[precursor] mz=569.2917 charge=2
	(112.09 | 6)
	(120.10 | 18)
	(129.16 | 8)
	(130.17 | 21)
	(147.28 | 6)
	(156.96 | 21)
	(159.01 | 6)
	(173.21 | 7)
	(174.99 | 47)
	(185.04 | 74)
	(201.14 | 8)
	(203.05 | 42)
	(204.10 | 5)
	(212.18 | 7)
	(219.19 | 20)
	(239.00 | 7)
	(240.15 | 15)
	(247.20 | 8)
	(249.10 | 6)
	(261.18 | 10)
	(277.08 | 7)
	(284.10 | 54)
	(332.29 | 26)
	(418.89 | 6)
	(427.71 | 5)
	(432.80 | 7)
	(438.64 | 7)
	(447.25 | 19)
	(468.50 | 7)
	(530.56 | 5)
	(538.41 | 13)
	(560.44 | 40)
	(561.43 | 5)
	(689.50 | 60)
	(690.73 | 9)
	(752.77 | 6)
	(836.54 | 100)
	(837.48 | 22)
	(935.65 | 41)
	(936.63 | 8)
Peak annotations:
  147.28 y1
  261.18 y3
  332.29 y4
  447.25 y5
  689.50 y7
  836.54 y8
  418.89 y8 2+
  935.65 y9
  468.50 y9 2+
  203.05 b2
  129.16 y1-H2O
  130.17 y1-NH3
  185.04 b2-H2O
  284.10 b3-H2O
  174.99 a2
  120.10 immonium F
  837.48 y8 13C
  936.63 y9 13C
Top candidate: TTVFEIDAGGK (almost certain)
Modifications: none
Calculated mass: 1136.5714 Da
Matched intensity: 72%
Bonds covered: 7 of 10
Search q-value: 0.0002
From protein: Large ribosomal subunit protein bL25 (rplY, A9W5L4)
Location: 61-71
Protein's organism: Methylorubrum extorquens

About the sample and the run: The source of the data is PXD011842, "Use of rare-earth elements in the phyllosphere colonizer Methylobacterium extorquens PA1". The biological material was derived from Methylorubrum extorquens PA1. Sample conditions: strain: PA1; material: bacterial cells. Digestion of the proteins employed trypsin. Instrument used: Orbitrap Fusion. Fragmentation used: HCD. The fragment scans are low resolution (about ±0.5 m/z).